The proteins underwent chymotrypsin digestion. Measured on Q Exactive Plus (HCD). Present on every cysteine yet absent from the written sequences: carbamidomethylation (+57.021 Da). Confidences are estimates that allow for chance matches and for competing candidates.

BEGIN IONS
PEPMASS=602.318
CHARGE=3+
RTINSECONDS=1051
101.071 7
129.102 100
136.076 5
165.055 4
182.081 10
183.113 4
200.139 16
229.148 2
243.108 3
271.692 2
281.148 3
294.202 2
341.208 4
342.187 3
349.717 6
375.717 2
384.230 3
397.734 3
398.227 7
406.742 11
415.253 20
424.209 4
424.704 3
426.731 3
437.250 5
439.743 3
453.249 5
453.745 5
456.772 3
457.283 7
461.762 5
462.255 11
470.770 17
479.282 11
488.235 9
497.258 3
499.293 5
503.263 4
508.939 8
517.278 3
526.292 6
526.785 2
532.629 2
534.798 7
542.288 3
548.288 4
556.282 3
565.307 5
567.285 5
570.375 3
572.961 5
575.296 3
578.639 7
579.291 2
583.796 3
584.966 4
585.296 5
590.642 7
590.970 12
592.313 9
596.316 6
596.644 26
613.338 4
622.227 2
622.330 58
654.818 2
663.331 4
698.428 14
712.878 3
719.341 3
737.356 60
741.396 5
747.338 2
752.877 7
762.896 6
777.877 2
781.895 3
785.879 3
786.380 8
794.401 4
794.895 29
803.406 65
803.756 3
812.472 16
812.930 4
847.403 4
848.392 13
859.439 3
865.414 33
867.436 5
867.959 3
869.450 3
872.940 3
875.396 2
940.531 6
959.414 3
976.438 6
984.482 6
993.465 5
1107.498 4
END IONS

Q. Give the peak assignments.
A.
182.081: y1 +Y
281.148: y2 +V
437.250: y3 +R
565.307: y4 +Q
622.330: y5 +G
737.356: y6 +N(deam)
865.414: y7 +Q
993.465: y8 +Q
752.877: y12++
803.406: y13++ +T
578.639: y14+++ +K
200.139: b2 +AK
457.283: b4 +TR
229.148: b4++
570.375: b5 +L
698.428: b6 +Q
349.717: b6++
812.472: b7 +N
406.742: b7++
940.531: b8 +Q
470.770: b8++
534.798: b9++ +Q
592.313: b10++ +N(deam)
762.896: b13++ +GQR
548.288: y4-NH3
848.392: y7-NH3
424.704: y7-NH3++
976.438: y8-NH3
794.401: y13-H2O++
794.895: y13-NH3++
183.113: b2-NH3
341.208: b6-NH3++
397.734: b7-H2O++
398.227: b7-NH3++
461.762: b8-H2O++
462.255: b8-NH3++
526.292: b9-NH3++
583.796: b10-NH3++
596.316: precursor-H2O+++
596.644: precursor-NH3+++
243.108: int. QN
342.187: int. GQR
101.071: immonium Q
136.076: immonium Y

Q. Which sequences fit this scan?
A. AKTRLQNQQN(deam)GQRVY
Probability correct: 99%
Close rivals: nothing close